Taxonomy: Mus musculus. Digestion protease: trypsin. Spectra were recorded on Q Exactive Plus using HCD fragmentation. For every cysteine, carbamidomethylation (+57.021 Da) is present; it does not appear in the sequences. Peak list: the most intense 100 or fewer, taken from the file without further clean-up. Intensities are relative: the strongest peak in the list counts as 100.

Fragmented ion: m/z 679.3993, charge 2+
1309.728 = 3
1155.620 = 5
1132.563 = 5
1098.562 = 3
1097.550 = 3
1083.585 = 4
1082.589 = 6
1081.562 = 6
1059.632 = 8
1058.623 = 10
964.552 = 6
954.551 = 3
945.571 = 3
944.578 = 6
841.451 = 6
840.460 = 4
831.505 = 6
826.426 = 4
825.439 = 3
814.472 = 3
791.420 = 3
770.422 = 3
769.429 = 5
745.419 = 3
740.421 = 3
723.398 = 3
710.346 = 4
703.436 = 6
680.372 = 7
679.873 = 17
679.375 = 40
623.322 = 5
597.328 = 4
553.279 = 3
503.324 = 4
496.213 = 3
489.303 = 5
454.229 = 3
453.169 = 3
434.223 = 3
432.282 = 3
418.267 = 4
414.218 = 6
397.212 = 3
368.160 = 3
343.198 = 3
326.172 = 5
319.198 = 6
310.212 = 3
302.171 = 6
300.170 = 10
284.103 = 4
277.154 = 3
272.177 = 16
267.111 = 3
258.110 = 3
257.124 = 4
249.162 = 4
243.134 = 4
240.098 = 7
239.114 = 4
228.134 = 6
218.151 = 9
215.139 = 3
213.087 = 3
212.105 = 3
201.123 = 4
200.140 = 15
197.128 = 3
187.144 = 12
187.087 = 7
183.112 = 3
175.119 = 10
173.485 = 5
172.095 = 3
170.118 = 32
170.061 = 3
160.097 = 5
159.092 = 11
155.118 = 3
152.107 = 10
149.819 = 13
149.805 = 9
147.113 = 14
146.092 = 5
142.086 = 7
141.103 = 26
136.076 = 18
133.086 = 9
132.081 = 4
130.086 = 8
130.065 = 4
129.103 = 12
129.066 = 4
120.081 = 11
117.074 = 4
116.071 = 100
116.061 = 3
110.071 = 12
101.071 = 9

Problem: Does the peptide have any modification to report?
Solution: Yes. On the peptide: hydroxyisobutyrylation on K6.

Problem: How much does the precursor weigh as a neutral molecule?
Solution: That works out to 1356.784 Da: (m/z − 1.00728) × 2.

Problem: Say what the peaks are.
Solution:
147.11  y1 +K
218.15  y2 +A
319.20  y3 +T
418.27  y4 +V
489.30  y5 +A
703.44  y6 +K(+86.04)
944.58  y8 +LQ
1058.62  y9 +N
300.17  b2 +LW
414.22  b3 +N
129.10  y1-H2O
130.09  y1-NH3
200.14  y2-H2O
201.12  y2-NH3
302.17  y3-NH3
814.47  y7-NH3
272.18  a2
101.07  immonium Q
159.09  immonium W
1059.63  y9 13C

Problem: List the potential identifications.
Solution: LWNLQK(+86.04)AVTAK
Confidence: 90%

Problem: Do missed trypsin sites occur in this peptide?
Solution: It has none.

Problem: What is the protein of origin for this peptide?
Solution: Striatin-4 (Strn4, P58404), residues 471 to 481.